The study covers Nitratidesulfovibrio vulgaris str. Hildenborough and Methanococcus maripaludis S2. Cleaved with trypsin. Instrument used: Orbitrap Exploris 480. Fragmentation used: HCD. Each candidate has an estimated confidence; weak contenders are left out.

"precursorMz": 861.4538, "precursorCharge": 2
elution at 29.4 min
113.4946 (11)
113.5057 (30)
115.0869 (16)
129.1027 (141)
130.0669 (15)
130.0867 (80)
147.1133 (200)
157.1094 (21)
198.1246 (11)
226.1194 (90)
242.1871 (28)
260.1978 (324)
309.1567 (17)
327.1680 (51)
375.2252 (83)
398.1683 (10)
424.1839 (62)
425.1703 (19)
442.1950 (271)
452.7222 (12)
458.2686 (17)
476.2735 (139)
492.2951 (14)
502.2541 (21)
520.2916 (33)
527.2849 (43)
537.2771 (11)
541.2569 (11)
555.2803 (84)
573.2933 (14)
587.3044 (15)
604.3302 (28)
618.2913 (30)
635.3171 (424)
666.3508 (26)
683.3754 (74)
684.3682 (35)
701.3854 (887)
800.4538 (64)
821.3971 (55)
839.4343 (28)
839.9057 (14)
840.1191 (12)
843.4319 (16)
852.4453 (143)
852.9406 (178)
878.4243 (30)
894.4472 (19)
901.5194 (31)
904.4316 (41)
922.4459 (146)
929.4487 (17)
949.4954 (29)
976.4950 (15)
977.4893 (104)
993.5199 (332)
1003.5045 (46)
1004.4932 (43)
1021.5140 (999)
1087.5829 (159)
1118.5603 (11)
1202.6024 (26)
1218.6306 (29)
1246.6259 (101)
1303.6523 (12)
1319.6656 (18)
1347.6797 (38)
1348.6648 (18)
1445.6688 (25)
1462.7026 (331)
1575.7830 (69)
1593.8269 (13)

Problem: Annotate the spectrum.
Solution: 147.1133 (y1), 260.1978 (y2), 375.2252 (y3), 476.2735 (y4), 604.3302 (y5), 701.3854 (y6), 800.4538 (y7), 1087.5829 (y9), 1202.6024 (y10), 520.2916 (b4), 635.3171 (b5), 821.3971 (b6), 922.4459 (b7), 1021.5140 (b8), 1118.5603 (b9), 1246.6259 (b10), 1347.6797 (b11), 1462.7026 (b12), 1575.7830 (b13), 129.1027 (y1-H2O), 130.0867 (y1-NH3), 242.1871 (y2-H2O), 587.3044 (y5-NH3), 683.3754 (y6-H2O), 618.2913 (b5-NH3), 904.4316 (b7-H2O), 452.7222 (b7-H2O++), 1003.5045 (b8-H2O), 1004.4932 (b8-NH3), 502.2541 (b8-H2O++), 1445.6688 (b12-NH3), 492.2951 (a4), 894.4472 (a7), 993.5199 (a8), 1218.6306 (a10), 852.4453 (prec-H2O++), 852.9406 (prec-NH3++), 198.1246 (internal PQ-CO), 226.1194 (internal PQ), 309.1567 (internal PQT-H2O), 327.1680 (internal PQT), 442.1950 (internal PQTD), 555.2803 (internal PQTDL)

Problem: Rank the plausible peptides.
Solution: RSYIDWTVPQTDLK [confident]

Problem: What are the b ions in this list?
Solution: b4, b5, b6, b7, b8, b9, b10, b11, b12 and b13.

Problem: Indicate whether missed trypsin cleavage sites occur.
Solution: The number of missed sites is 1: after R1.